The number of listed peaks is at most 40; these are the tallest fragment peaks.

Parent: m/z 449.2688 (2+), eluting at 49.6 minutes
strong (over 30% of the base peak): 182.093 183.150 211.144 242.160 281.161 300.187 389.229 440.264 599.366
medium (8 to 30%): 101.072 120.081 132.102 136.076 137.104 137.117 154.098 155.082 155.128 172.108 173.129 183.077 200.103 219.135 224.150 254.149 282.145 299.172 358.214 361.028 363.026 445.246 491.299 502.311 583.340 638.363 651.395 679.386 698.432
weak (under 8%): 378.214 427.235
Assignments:
| m/z | ion |
|---|---|
| 101.072 | a1 |
| 120.081 | imm. F |
| 137.117 | y1-H2O |
| 155.128 | y1 |
| 172.108 | a2 |
| 182.093 | b2-H2O |
| 183.077 | b2-NH3 |
| 183.150 | internal-PL-CO |
| 200.103 | b2 |
| 211.144 | internal-PL |
| 224.150 | y2-H2O |
| 242.160 | y2 |
| 281.161 | b3-H2O |
| 282.145 | b3-NH3 |
| 299.172 | b3 |
| 300.187 | y5^2+ |
| 358.214 | internal-PLF |
| 378.214 | b4-H2O |
| 389.229 | y3 |
| 440.264 | precursor-H2O^2+ |
| 445.246 | internal-PLFS |
| 491.299 | b5-H2O |
| 502.311 | y4 |
| 599.366 | y5 |
| 638.363 | b6-H2O |
| 698.432 | y6 |
Top candidate: QAVPLFSK[Label:13C(6)15N(2)]
Confidence in the match: 0.99
PTMs: a heavy SILAC label on K8; Formula: C36[13C]6H68N8[15N]2O11; Calculated mass: 896.5211 Da; Error: +2.2 ppm; Source protein: Apoptosis inhibitor 5 (API5, Q9BZZ5); Position in protein: 244-251; Observed mass: 896.523 Da; Order not fixed by the main ion series: Q1-A2

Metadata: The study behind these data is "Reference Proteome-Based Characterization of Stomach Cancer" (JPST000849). The sample was obtained from Homo sapiens. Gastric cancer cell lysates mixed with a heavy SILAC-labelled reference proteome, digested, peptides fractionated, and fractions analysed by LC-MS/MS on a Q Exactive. The sample: strain: MKN-74; material: cells; health: stomach cancer; fraction: fraction 7. The proteins were cleaved with trypsin. The instrument was Q Exactive, and the fragmentation method was HCD.